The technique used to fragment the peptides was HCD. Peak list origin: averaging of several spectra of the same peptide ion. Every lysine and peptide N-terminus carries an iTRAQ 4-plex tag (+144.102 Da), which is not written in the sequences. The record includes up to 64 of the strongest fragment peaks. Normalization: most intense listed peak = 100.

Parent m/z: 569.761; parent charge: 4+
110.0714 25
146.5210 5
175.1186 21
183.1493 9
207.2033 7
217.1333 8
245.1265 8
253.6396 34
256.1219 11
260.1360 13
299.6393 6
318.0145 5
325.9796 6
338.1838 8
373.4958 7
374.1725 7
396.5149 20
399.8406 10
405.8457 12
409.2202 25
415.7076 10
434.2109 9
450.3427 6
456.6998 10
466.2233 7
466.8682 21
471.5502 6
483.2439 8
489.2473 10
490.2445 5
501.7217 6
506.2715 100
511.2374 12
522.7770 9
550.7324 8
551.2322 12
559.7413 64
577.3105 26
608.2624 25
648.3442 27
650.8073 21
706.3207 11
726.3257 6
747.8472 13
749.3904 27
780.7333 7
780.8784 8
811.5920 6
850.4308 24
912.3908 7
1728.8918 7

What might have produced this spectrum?
* DNHSQADHS[+79.9663]PLTTAAPFSR 0.99

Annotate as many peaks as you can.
{"y1 +R": 175.12, "y3 +FS": 409.22, "y4 +P": 506.27, "y4 2+": 253.64, "y5 +A": 577.31, "y6 +A": 648.34, "y7 +T": 749.39, "y8 +T": 850.43, "b1 +D": 260.14, "b3 +NH": 511.24, "b3 2+": 256.12, "b4 2+ +S": 299.64, "b5 +Q": 726.33, "b7 +AD": 912.39, "b7 2+": 456.70, "y2-NH3": 245.13, "y4-NH3": 489.25, "b9-H3PO4 2+": 559.74, "b10-H3PO4 2+": 608.26, "a3": 483.24, "Imm-H": 110.07, "y4-NH3 13C": 490.24}

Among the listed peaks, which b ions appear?
b1, b3, b4, b5 and b7.

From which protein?
SH3 domain-binding protein 1 (Sh3bp1, P55194), residues 254 to 272.

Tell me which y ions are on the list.
y1, y3, y4, y5, y6, y7 and y8.

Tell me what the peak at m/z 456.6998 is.
For m/z 456.6998, the assignment is b7 2+: the first 7 residues (DNHSQAD), charge 2+.